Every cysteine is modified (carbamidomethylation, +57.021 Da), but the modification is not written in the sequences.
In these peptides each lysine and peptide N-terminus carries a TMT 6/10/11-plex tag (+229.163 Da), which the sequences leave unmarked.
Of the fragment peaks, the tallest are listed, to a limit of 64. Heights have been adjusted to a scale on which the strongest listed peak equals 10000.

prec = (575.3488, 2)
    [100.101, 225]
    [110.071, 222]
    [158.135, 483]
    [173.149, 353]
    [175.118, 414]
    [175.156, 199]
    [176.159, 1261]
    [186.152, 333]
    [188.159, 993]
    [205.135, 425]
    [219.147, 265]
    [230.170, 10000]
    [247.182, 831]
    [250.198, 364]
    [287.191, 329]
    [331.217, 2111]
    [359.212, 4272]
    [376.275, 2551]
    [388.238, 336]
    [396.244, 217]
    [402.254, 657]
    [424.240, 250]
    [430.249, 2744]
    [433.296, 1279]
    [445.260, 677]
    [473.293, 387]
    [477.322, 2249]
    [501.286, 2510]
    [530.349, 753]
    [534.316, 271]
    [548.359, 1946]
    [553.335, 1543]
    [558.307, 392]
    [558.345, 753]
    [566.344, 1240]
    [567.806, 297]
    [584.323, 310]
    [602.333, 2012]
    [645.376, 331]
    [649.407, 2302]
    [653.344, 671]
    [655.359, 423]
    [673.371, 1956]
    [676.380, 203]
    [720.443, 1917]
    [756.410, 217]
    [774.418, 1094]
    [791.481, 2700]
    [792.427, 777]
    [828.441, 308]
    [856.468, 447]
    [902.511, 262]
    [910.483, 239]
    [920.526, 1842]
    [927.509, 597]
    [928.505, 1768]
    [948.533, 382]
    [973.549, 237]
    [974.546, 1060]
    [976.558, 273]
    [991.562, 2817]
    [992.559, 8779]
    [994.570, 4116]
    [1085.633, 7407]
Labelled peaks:
376.275  y1 +K
477.322  y2 +T
548.359  y3 +A
649.407  y4 +T
720.443  y5 +A
791.481  y6 +A
396.244  y6^2+
359.212  b1 +E
430.249  b2 +A
501.286  b3 +A
602.333  b4 +T
673.371  b5 +A
774.418  b6 +T
530.349  y3-H2O
584.323  b4-H2O
655.359  b5-H2O
756.410  b6-H2O
331.217  a1
402.254  a2
473.293  a3
645.376  a5
566.344  p-H2O^2+
230.170  cleaved tag
Best match: EAATATK
Estimated probability: 99%
Chemical formula: C44[13C]8H90N10[15N]2O16
Calculated monoisotopic mass: 1148.6807 Da
Mass error: +2.1 ppm
Share of listed intensity explained: 50%
Source protein: Casein kinase substrate phosphoprotein PP28 domain-containing protein (NEMVEDRAFT_v1g237021, A7S8B5)
Species: Nematostella vectensis
Neutral mass: 1148.683 Da
Order not fixed by the main ion series: none

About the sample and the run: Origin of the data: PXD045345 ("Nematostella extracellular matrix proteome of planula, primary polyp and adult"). Sample origin: Nematostella vectensis. Sample details: material: decellularized mesoglea (extracellular matrix). Cleaved with trypsin. Source instrument: Q Exactive.